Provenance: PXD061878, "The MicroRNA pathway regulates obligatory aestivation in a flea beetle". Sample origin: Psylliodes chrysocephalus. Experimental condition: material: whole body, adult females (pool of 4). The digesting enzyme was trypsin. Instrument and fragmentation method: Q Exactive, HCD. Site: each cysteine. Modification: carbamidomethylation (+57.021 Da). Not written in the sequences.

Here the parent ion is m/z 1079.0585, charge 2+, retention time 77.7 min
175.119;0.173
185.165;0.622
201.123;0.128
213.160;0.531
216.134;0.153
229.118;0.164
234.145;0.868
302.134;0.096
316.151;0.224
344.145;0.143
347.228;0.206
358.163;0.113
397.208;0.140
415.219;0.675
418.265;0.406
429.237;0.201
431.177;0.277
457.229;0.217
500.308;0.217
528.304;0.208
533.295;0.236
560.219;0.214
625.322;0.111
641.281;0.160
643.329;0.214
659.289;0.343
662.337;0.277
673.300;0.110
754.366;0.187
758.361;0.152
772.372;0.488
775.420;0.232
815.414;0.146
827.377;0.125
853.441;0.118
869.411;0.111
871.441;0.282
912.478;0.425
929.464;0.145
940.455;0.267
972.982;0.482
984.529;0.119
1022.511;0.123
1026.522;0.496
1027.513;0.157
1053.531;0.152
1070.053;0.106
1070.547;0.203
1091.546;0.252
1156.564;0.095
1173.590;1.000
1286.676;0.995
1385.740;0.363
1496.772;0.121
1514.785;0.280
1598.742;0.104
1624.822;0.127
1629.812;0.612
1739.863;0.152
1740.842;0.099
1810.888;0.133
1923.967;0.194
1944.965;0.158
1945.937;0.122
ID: LVSDIDEVIFNHLEDAISK [confident, 99%]
Matched intensity: 83%; From protein: Uncharacterized protein (PSYICH_LOCUS6832, A0A9P0G8M6); Protein positions: 86-104; Protein's organism: Psylliodes chrysocephalus; Neutral mass: 2156.102 Da; Residues whose order the peaks leave open: S18-K19
Fragment annotation: {"a2": 185.165, "IS internal": 201.123, "b2": 213.160, "y2-H2O": 216.134, "DI internal": 229.118, "y2": 234.145, "VSD internal": 302.134, "SDI internal": 316.151, "DID internal": 344.145, "y3": 347.228, "IDE internal": 358.163, "b4-H2O": 397.208, "b4": 415.219, "y4": 418.265, "SDID internal": 431.177, "IDEV internal": 457.229, "a5": 500.308, "b5": 528.304, "y5": 533.295, "b6-H2O": 625.322, "b6": 643.329, "y6": 662.337, "b7-H2O": 754.366, "b7": 772.372, "y7": 775.420, "y14++": 815.414, "b8": 871.441, "y8": 912.478, "y16++": 929.464, "y17++": 972.982, "b9": 984.529, "y18++": 1022.511, "y9": 1026.522, "precursor-H2O++": 1070.053, "precursor-NH3++": 1070.547, "y10-NH3": 1156.564, "y10": 1173.590, "y11": 1286.676, "y12": 1385.740, "y13-H2O": 1496.772, "y13": 1514.785, "b14": 1624.822, "y14": 1629.812, "b15": 1739.863, "b16": 1810.888, "b17": 1923.967, "y17": 1944.965}